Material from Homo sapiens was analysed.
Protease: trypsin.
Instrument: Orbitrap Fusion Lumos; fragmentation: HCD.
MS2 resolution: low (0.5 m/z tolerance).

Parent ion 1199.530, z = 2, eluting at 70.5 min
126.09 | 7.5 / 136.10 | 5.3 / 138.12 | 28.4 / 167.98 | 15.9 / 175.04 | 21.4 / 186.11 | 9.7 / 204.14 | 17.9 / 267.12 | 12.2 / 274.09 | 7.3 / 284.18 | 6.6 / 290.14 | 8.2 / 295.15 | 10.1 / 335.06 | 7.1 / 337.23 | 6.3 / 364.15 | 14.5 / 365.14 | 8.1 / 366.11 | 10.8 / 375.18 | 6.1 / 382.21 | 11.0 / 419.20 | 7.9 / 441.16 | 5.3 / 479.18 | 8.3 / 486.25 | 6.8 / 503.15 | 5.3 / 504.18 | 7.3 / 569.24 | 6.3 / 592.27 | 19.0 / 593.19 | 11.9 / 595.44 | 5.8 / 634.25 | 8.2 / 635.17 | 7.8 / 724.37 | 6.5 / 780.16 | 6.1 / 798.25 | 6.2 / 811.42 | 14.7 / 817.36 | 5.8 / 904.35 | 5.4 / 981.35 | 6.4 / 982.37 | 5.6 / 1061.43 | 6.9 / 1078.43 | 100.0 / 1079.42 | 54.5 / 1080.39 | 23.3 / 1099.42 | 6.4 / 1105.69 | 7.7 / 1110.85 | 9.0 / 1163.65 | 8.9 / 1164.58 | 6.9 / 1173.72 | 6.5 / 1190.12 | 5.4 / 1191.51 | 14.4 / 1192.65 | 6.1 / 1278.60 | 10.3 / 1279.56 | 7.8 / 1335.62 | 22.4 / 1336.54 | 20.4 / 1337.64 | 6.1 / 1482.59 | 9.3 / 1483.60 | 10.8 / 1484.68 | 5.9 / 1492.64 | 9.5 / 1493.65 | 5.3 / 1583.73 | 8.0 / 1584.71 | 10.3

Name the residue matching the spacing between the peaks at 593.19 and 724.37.
It works out to 131.18, which fits methionine (M) (residue mass 131.04).

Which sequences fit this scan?
MYSVNGYTFGSLPGLSMCAEDR, almost certain

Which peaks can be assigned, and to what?
175.04 y1 +R, 290.14 y2 +D, 419.20 y3 +E, 593.19 y5 +CA, 724.37 y6 +M, 811.42 y7 +S, 981.35 y9 +GL, 1078.43 y10 +P, 1191.51 y11 +L, 1278.60 y12 +S, 1335.62 y13 +G, 1482.59 y14 +F, 1583.73 y15 +T, 295.15 b2 +MY, 382.21 b3 +S, 1061.43 y10-NH3, 364.15 b3-H2O, 634.25 b6-H2O, 798.25 b7-NH3, 267.12 a2, 136.10 immonium Y, 1079.42 y10 iso1, 1192.65 y11 iso1, 1279.56 y12 iso1, 1336.54 y13 iso1, 1483.60 y14 iso1

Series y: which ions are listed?
y1, y2, y3, y5, y6, y7, y9, y10, y11, y12, y13, y14 and y15.

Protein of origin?
Ceruloplasmin (CP, P00450), residues 259 to 280.

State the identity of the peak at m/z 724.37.
The peak at m/z 724.37 is assigned to y6, which represents the last 6 residues (MCAEDR), charge 1+.